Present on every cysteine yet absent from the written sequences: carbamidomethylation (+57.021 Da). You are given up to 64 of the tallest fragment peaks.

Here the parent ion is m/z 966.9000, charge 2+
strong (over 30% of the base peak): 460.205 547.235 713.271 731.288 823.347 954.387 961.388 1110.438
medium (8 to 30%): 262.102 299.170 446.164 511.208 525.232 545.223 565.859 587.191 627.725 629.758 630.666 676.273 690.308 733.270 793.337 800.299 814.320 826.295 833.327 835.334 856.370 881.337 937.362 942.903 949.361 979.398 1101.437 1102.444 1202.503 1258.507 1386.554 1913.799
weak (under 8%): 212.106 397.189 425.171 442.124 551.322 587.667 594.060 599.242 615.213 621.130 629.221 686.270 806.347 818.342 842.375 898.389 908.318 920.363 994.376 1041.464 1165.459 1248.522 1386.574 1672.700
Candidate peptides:
1. ADDGGDTVTFMFESPTQD [strong]
Molecular formula: C81H117N19O34S; Calculated mass: 1931.7731 Da; Protein match: Proliferating cellular nuclear antigen 1 (PCNA, Q9M7Q7); Specificity: one end was not made by the enzyme; Order taken from the database: A1-V8, T9-F10, P15-T16, Q17-D18
Labelled peaks: y2 (262.102) | y4 (460.205) | y5 (547.235) | y6 (676.273) | b8-H2O (713.271) | b8 (731.288) | b9-H2O (814.320) | y7 (823.347) | y8-NH3 (937.362) | y8 (954.387) | b10-H2O (961.388) | b10 (979.398) | b11 (1110.438) | y10 (1202.503) | b13 (1386.554)

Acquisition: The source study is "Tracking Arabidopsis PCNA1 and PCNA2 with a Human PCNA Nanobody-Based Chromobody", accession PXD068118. Biological source: Arabidopsis thaliana. Sample conditions: material: flower buds; genotype: pPCNA1-PCNA1-TagRFP expressing; treatment: pull-down with RFP-Trap; extract: formaldehyde cross-linked RFP-Trap immunoprecipitate. Proteolysis: trypsin. The experiment used timsTOF Pro 2 as its mass spectrometer.